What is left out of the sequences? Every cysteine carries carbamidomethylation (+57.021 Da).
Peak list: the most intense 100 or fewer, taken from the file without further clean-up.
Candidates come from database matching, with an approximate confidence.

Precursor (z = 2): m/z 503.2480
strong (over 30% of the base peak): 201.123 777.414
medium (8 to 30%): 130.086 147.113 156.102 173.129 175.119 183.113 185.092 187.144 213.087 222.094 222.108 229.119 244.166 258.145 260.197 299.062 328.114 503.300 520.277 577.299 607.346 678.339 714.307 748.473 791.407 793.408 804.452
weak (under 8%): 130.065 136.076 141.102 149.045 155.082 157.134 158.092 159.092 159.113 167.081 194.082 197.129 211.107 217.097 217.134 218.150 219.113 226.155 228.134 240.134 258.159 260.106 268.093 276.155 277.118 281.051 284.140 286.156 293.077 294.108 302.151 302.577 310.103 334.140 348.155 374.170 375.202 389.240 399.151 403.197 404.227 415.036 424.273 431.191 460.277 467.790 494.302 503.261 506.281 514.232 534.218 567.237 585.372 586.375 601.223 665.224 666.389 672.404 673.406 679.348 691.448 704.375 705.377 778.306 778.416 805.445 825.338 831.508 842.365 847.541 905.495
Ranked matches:
#1 DPDAFAELK: 99%
Modified residues: none
Formula: C45H68N10O16
Calculated monoisotopic mass: 1004.4815 Da
Cleavages seen: 7 of 8
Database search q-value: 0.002
Measured neutral mass: 1004.481 Da
Termini: one end was not made by the enzyme
Order not fixed by the main ion series: D1-P2
Assigned peaks:
ion	m/z
y1-NH3	130.086
y1	147.113
a2	185.092
b2	213.087
y2	260.197
b3-H2O	310.103
b3	328.114
y3	389.240
b4	399.151
y4	460.277
y5	607.346
y7	793.408

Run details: Species: Cajanus cajan. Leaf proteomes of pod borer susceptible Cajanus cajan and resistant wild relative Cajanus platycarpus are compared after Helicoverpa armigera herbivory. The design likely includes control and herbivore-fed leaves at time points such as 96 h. Sample details: material: leaf. Digestion protease: trypsin. Note that the instrument was Q Exactive HF.